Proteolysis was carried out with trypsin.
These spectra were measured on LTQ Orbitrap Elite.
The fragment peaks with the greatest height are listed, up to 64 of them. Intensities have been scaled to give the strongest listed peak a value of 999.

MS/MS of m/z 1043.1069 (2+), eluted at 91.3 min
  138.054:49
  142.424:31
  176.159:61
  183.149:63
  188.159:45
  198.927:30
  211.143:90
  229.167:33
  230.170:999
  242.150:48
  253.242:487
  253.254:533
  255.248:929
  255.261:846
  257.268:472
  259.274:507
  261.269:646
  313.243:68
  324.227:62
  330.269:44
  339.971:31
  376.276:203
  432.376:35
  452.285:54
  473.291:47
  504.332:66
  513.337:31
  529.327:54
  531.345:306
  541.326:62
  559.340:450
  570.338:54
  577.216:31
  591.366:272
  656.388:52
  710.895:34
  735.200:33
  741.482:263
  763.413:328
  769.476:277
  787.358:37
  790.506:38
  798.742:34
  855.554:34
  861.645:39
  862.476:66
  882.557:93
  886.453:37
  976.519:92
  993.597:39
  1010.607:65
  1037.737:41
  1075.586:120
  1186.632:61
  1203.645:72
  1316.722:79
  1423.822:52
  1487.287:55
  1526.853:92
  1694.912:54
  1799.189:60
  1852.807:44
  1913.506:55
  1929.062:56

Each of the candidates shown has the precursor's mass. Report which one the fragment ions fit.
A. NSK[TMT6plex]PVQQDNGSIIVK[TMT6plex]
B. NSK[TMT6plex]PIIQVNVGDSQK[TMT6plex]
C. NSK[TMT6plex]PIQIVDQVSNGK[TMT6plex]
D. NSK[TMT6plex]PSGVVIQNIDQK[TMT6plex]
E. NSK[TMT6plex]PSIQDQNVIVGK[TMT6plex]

Option: B; peptide: NSK[TMT6plex]PIIQVNVGDSQK[TMT6plex].

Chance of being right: 0.99
Fragment ions: 230.17 tag ion, 324.23 int PII, 376.28 y1, 452.29 int PIIQ, 504.33 y2, 531.35 a3, 541.33 b3-H2O, 559.34 b3, 591.37 y3, 656.39 b4, 741.48 a5, 763.41 y5, 769.48 b5, 862.48 y6, 882.56 b6, 976.52 y7, 993.60 b7-NH3, 1010.61 b7, 1075.59 y8, 1186.63 y9-NH3, 1203.65 y9, 1316.72 y10, 1526.85 y12